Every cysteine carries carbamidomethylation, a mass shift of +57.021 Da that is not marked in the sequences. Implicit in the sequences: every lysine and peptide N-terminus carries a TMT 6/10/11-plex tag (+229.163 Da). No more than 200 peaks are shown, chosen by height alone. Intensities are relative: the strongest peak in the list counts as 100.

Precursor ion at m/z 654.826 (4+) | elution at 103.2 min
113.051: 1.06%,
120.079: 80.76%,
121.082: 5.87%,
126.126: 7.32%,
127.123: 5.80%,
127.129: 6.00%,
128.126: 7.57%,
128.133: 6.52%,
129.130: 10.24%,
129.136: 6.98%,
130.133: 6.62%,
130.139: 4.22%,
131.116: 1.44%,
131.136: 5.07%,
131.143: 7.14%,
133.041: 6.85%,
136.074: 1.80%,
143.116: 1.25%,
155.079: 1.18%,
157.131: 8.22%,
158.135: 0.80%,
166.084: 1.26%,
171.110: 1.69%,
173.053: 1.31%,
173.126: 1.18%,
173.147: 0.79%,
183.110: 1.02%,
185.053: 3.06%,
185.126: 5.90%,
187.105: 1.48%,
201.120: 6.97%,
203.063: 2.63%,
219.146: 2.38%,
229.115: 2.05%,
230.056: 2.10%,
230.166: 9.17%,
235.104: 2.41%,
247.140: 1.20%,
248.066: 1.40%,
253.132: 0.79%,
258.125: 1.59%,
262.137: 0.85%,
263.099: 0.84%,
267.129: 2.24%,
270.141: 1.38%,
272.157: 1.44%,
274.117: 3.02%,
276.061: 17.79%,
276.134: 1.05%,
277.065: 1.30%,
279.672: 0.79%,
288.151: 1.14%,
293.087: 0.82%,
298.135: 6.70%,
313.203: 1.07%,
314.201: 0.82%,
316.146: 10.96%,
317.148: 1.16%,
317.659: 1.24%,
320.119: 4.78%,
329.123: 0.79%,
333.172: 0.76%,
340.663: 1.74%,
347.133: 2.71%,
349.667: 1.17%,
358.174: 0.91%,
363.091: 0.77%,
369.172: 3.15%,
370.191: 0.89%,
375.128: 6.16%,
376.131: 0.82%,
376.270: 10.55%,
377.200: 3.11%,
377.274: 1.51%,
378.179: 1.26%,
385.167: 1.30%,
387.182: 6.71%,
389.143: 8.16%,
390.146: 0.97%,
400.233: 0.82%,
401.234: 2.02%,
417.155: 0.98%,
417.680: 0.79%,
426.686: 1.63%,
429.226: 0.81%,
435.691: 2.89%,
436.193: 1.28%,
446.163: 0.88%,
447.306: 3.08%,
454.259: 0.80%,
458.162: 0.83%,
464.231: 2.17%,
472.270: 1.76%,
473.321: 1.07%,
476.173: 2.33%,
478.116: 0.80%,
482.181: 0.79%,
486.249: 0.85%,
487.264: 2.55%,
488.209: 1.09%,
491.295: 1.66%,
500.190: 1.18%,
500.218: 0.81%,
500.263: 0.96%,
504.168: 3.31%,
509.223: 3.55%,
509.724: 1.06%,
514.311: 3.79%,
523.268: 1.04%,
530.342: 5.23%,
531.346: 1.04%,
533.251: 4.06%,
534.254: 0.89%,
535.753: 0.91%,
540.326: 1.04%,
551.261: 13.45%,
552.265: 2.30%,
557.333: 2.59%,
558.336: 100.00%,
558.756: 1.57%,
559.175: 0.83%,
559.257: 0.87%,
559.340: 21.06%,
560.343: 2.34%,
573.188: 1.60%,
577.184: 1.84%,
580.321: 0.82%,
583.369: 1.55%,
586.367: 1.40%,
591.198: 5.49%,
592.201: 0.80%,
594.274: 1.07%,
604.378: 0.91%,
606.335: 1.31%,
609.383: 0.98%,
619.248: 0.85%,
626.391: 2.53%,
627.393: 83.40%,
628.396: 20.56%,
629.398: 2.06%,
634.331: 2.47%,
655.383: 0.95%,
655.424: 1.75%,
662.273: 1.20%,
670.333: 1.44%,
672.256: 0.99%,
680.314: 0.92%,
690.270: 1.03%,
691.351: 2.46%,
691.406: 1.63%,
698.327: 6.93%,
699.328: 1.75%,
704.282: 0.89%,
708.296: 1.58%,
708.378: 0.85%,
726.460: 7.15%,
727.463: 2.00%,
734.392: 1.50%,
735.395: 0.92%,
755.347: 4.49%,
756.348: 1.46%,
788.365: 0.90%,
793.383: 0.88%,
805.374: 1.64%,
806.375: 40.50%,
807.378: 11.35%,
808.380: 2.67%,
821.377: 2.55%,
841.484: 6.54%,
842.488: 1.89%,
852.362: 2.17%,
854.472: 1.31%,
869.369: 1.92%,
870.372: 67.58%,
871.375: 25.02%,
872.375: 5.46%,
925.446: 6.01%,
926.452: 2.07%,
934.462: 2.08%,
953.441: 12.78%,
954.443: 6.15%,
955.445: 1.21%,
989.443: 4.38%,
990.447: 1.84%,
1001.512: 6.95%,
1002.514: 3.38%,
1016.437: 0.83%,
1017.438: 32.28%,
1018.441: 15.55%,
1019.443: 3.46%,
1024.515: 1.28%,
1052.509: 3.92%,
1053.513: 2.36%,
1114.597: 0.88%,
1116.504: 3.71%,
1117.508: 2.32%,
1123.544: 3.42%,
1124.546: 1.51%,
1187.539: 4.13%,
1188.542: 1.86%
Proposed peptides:
* M[Oxidation]SSFGDFVALSDICDVPT[Dehydrated]AK	strong
Chemical formula: C110[13C]8H184N24[15N]2O36S2; Calculated mass: 2615.3017 Da; Explained intensity: 75%; Backbone bonds with an ion: 17 of 19; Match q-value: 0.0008; Protein match: Bifunctional purine biosynthesis protein ATIC (Atic, Q9CWJ9); Residues: 312-331; Organism: Mus musculus; Neutral mass: 2615.275 Da
Explained peaks: 376.27 is y1, 447.31 is y2, 530.34 is y3, 627.39 is y4, 314.20 is y4++, 726.46 is y5, 841.48 is y6, 1001.51 is y7, 1114.60 is y8, 377.20 is b1, 464.23 is b2, 551.26 is b3, 698.33 is b4, 755.35 is b5, 870.37 is b6, 1017.44 is b7, 1116.50 is b8, 1187.54 is b9, 609.38 is y4-H2O, 1024.52 is y17-H2O++, 400.23 is b2-CH4SO, 487.26 is b3-CH4SO, 533.25 is b3-H2O, 634.33 is b4-CH4SO, 680.31 is b4-H2O, 691.35 is b5-CH4SO, 806.38 is b6-CH4SO, 852.36 is b6-H2O, 953.44 is b7-CH4SO, 1052.51 is b8-CH4SO, 1123.54 is b9-CH4SO, 523.27 is a3, 670.33 is a4, 989.44 is a7, 143.12 is internal VA-CO, 155.08 is internal T[Dehydrated]A, 157.13 is internal AL-CO, 171.11 is internal VA, 173.05 is internal GD, 173.13 is internal LS-CO, 183.11 is internal LS-H2O, 185.05 is internal SD-H2O, 185.13 is internal AL, 201.12 is internal LS, 203.06 is internal SD, 219.15 is internal FV-CO, 229.12 is internal DI, 235.10 is internal SF, 247.14 is internal FV, 248.07 is internal CD-CO, 263.10 is internal DF, 272.16 is internal ALS, 274.12 is internal IC, 276.06 is internal CD, 298.14 is internal LSD-H2O, 316.15 is internal LSD, 320.12 is internal FGD, 375.13 is internal CDV, 387.18 is internal ALSD, 389.14 is internal DIC, 429.23 is internal LSDI, 476.17 is internal SDIC, 488.21 is internal ICDV, 504.17 is internal DICD, 120.08 is immonium F, 133.04 is immonium C(cam), 230.17 is whole tag, 126.13 is reporter ion, 127.12 is reporter ion, 127.13 is reporter ion, 128.13 is reporter ion, 128.13 is reporter ion, 129.13 is reporter ion, 129.14 is reporter ion, 130.13 is reporter ion, 130.14 is reporter ion, 131.14 is reporter ion, 131.14 is reporter ion, 121.08 is immonium F iso1, 158.14 is internal AL-CO iso1, 277.07 is internal CD iso1, 317.15 is internal LSD iso1, 376.13 is internal CDV iso1, 377.27 is y1 iso1, 390.15 is internal DIC iso1, 531.35 is y3 iso1, 534.25 is b3-H2O iso1, 552.27 is b3 iso1, 628.40 is y4 iso1, 629.40 is y4 iso2, 699.33 is b4 iso1, 727.46 is y5 iso1, 756.35 is b5 iso1, 807.38 is b6-CH4SO iso1, 808.38 is b6-CH4SO iso2, 842.49 is y6 iso1, 871.38 is b6 iso1, 872.38 is b6 iso2, 954.44 is b7-CH4SO iso1, 955.45 is b7-CH4SO iso2, 990.45 is a7 iso1, 1002.51 is y7 iso1, 1018.44 is b7 iso1, 1019.44 is b7 iso2, 1053.51 is b8-CH4SO iso1, 1117.51 is b8 iso1, 1124.55 is b9-CH4SO iso1, 1188.54 is b9 iso1

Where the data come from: The origin of the sample is Mus musculus. Sample details: run type: fraction series; material: striatum; mixed conditions: vehicle + L-dopa and sitagliptin + L-dopa; fraction: fraction 01. The protease here was trypsin. Spectra were acquired by HCD fragmentation; the instrument was Orbitrap Exploris 240.